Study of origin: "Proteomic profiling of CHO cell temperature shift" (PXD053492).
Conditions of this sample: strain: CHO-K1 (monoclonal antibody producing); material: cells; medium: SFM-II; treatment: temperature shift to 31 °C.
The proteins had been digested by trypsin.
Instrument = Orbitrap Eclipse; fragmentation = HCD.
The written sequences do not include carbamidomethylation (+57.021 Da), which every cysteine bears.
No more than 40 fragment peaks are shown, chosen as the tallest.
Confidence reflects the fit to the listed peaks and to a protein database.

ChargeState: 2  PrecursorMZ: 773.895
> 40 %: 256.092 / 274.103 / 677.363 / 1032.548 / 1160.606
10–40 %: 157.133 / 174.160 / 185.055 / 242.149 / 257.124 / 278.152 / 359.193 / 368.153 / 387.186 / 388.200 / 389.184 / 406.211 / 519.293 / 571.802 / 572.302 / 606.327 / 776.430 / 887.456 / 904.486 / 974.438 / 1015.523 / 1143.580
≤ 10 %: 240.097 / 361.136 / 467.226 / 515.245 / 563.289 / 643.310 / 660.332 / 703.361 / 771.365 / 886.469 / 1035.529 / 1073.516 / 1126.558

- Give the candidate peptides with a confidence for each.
  DSAIQQQVASLQMK
Chance of being right: 0.99
Other possibilities: none in contention

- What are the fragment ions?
  y2	278.152
y3	406.211
y4	519.293
y5	606.327
y6	677.363
y7	776.430
y8	904.486
y9	1032.548
y10	1160.606
b3	274.103
b4	387.186
b5	515.245
b7	771.365
y3-H2O	388.200
y3-NH3	389.184
y6-NH3	660.332
y8-NH3	887.456
y9-NH3	1015.523
y10-NH3	1143.580
y10-H2O++	571.802
b2-H2O	185.055
b3-H2O	256.092
a4	359.193
internal IQ	242.149
internal QQ	257.124
y10-H2O++ iso1	572.302

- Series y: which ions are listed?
  y2, y3, y4, y5, y6, y7, y8, y9 and y10.

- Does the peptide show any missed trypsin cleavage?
  Missed cleavages: none.